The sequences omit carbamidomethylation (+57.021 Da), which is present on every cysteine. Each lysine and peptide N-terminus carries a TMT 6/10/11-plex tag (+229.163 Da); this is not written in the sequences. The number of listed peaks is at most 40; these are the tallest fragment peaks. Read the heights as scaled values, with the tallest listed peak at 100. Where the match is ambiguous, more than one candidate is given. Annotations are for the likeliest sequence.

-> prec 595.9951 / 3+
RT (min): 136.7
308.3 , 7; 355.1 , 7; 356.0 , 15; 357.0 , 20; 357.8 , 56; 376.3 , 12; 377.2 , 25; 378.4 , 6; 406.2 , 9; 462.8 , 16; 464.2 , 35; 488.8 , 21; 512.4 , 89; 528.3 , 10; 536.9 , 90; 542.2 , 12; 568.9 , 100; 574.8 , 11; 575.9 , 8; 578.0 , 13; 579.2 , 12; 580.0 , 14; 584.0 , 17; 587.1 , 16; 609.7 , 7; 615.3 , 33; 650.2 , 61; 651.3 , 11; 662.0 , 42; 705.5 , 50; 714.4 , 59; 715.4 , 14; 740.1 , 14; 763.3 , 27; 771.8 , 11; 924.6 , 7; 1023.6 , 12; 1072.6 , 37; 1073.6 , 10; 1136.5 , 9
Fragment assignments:
| m/z | ion |
|---|---|
| 377.2 | y3 +SDR |
| 464.2 | y4 +S |
| 650.2 | y5 +W |
| 763.3 | y6 +L |
| 1072.6 | y9 +PLV |
| 536.9 | y9++ |
| 615.3 | b3 +EQQ |
| 308.3 | b3++ |
| 357.8 | b4++ +V |
| 406.2 | b5++ +P |
| 924.6 | b6 +L |
| 462.8 | b6++ |
| 1023.6 | b7 +V |
| 512.4 | b7++ |
| 1136.5 | b8 +L |
| 568.9 | b8++ |
| 662.0 | b9++ +W |
| 705.5 | b10++ +S |
| 740.1 | b11-H2O++ |
| 714.4 | b4 or y12++ |
| 378.4 | y3 iso1 |
| 651.3 | y5 iso1 |
| 1073.6 | y9 iso1 |
Suggested sequence: EQQVPLVLWSSDR
Estimated confidence: 0.99
Modifications: only the fixed ones | Calculated monoisotopic mass: 1784.9624 Da | Protein: V-type proton ATPase subunit S1 (ATP6AP1, Q15904) | Residues: 42-54 | Protein's organism: Homo sapiens | Specificity: one end was not made by the enzyme | Order not fixed by the main ion series: E1-Q3, S11-R13

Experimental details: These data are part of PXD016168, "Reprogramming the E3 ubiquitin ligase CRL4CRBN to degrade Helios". The biological source of the sample is Homo sapiens. Conditions of this sample: run type: fraction series; strain: Jurkat; material: cells; health: T-cell acute lymphoblastic leukemia cell line; time: 4 hours; tmt channels: vehicle (DMSO) x3, ALV1 1 µM, ALV2 1 µM; fraction: 1. The peptides come from proteins digested with trypsin. Instrument = Orbitrap Fusion Lumos; fragmentation = CID. Fragment tolerance: 0.5 m/z.